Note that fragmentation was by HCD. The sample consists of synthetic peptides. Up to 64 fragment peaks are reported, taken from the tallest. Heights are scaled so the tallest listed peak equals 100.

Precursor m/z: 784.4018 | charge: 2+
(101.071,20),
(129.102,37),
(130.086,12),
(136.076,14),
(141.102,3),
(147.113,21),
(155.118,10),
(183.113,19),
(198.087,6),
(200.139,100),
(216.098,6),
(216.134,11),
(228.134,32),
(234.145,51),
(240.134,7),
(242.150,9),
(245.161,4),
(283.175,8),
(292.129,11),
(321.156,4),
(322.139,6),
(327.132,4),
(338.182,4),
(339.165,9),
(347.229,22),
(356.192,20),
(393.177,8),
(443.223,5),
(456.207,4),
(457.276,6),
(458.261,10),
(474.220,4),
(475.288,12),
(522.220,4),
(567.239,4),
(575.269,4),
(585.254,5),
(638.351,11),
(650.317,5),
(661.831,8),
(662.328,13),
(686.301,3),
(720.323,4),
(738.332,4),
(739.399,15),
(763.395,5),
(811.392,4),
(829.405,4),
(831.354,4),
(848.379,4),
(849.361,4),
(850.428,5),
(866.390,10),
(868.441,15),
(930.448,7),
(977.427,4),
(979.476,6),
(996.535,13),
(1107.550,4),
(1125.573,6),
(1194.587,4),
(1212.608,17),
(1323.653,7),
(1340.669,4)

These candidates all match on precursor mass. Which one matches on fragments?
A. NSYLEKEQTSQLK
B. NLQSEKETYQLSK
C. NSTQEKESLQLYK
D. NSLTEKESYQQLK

B; NLQSEKETYQLSK. Matching b and y ions: 2 for A, 16 for B, 1 for C and 1 for D.

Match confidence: 0.99
Ions assigned: 147.113 y1 | 234.145 y2 | 347.229 y3 | 475.288 y4 | 638.351 y5 | 739.399 y6 | 868.441 y7 | 996.535 y8 | 1125.573 y9 | 1212.608 y10 | 1340.669 y11 | 228.134 b2 | 356.192 b3 | 443.223 b4 | 829.405 b7 | 930.448 b8 | 129.102 y1-H2O | 130.086 y1-NH3 | 216.134 y2-H2O | 457.276 y4-H2O | 458.261 y4-NH3 | 850.428 y7-H2O | 1323.653 y11-NH3 | 661.831 y11-H2O 2+ | 662.328 y11-NH3 2+ | 338.182 b3-H2O | 339.165 b3-NH3 | 811.392 b7-H2O | 200.139 a2 | 198.087 internal QS-H2O | 216.098 internal QS | 242.150 internal LQ | 292.129 internal YQ | 393.177 internal TYQ | 474.220 internal SEKE | 522.220 internal ETYQ | 101.071 Imm-Q | 136.076 Imm-Y